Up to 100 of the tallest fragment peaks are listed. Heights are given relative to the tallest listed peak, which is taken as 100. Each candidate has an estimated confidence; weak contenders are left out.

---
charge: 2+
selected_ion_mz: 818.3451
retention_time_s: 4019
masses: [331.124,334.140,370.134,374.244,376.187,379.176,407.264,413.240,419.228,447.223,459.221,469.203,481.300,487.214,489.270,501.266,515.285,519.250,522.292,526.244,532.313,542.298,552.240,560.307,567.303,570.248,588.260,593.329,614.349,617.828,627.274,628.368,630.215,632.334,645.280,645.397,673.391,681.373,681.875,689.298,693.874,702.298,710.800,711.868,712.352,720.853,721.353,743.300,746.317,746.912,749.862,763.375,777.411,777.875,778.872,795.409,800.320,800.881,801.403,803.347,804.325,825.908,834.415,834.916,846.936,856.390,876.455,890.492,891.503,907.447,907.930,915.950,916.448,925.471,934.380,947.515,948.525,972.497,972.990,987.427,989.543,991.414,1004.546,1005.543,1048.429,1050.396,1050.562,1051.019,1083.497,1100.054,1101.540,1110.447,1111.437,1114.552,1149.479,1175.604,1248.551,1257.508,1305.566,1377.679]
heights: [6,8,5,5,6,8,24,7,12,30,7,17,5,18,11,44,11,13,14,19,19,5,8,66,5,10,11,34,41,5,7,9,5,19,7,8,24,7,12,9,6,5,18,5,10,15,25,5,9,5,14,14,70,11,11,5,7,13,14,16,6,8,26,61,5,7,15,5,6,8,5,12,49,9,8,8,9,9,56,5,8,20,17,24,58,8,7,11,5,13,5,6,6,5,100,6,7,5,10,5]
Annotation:
379.18 → y3
526.24 → y4
689.30 → y5
803.35 → y6
934.38 → y7
991.41 → y8
1048.43 → y9
1149.48 → y10
1248.55 → y11
1305.57 → y12
710.80 → y13^2+
746.32 → y14^2+
331.12 → b4
487.21 → b6
588.26 → b7
645.28 → b8
702.30 → b9
1110.45 → b12
1257.51 → b13
370.13 → b5-H2O
469.20 → b6-H2O
570.25 → b7-H2O
627.27 → b8-H2O
459.22 → a6
Matches: {"SGAN[Deamidated]GVTGGMNYFTCR": "confident"}
PTMs: deamidation on N4 | Molecular formula: C67H102N20O24S2 | Calculated monoisotopic mass: 1634.6817 Da | Explained intensity: 26% | Bonds covered: 12 of 15 | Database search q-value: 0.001

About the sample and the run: Digested with trypsin. These are CID spectra acquired on LTQ Orbitrap Velos.